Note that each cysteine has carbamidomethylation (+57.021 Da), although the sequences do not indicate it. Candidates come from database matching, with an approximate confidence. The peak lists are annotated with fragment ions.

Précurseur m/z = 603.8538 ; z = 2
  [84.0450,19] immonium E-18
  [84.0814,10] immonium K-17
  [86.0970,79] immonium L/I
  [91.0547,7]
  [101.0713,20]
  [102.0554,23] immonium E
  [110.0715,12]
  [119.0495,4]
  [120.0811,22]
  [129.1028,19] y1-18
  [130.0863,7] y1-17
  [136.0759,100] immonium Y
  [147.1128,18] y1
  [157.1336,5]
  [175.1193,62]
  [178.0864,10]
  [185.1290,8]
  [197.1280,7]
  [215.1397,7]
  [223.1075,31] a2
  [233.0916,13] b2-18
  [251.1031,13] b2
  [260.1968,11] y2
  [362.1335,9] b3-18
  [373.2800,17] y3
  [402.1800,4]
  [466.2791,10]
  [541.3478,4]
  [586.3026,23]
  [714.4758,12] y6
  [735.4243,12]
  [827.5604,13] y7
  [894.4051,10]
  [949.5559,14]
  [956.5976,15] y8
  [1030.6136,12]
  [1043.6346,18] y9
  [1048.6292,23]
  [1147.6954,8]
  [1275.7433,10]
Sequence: YSEIDLILLK
Probability: 99%
Runners-up: none close
Modifications: none; Formula: C57H95N11O17; Intensity explained: 59%; Backbone bonds with an ion: 7 of 9; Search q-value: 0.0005; Protein match: Importin N-terminal domain-containing protein (NEMVEDRAFT_v1g243273, A7S6U9)

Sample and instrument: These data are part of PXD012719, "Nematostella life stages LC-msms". In terms of species, the sample is from Nematostella vectensis. Cleaved with trypsin. MS instrument: Q Exactive. Multiply charged fragments may be listed at their singly charged m/z, since the data were charge-deconvoluted.